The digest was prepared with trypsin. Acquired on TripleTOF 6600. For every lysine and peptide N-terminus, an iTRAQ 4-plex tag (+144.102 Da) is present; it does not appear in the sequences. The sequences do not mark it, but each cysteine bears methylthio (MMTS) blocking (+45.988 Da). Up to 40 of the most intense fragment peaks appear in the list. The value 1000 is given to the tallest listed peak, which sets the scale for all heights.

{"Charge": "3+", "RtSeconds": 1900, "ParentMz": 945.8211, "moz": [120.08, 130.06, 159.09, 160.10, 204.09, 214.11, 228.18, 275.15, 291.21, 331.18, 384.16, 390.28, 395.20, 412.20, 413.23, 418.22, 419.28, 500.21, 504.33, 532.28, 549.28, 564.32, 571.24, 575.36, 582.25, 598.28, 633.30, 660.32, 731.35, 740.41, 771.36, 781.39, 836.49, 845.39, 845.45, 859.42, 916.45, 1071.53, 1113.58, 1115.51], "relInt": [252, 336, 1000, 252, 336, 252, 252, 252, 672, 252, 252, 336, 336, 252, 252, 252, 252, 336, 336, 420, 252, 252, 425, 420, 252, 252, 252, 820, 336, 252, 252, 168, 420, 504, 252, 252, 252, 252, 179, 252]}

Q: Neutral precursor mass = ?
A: That works out to 2834.441 Da: (m/z − 1.00728) × 3.

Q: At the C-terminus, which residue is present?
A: It is lysine (K).

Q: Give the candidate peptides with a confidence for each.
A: {"MAANQANANTWVQNNVQNFANVK": 0.99}

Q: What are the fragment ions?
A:
* 291.21 = y1 +K
* 390.28 = y2 +V
* 504.33 = y3 +N
* 575.36 = y4 +A
* 836.49 = y6 +NF
* 418.22 = b3 +MAA
* 532.28 = b4 +N
* 660.32 = b5 +Q
* 731.35 = b6 +A
* 845.39 = b7 +N
* 916.45 = b8 +A
* 120.08 = immonium F